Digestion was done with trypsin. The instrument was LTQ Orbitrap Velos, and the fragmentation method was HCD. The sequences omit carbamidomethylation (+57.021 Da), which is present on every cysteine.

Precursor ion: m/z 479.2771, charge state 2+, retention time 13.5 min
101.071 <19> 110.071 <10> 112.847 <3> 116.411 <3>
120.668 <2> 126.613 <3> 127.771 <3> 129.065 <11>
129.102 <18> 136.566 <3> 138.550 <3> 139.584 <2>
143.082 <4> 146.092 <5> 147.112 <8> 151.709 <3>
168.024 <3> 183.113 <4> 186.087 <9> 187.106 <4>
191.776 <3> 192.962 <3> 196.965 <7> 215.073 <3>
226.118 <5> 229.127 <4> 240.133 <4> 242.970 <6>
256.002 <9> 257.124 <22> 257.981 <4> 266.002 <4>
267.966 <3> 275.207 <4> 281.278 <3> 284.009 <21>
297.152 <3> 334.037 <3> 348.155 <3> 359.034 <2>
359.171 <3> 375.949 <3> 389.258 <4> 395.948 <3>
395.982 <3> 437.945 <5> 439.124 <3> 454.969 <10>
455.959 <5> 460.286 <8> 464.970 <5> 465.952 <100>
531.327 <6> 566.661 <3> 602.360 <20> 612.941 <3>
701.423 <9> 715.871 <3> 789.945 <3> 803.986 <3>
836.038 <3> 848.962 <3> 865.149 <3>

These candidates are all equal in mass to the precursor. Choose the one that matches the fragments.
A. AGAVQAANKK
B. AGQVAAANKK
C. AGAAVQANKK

It's B: AGQVAAANKK.

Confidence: secure, 99%
Peak annotations: a2 (101.071), b2 (129.065), y1-H2O (129.102), y1 (147.112), a3 (229.127), b3 (257.124), y2 (275.207), y4 (460.286), y5 (531.327), y6 (602.360), y7 (701.423)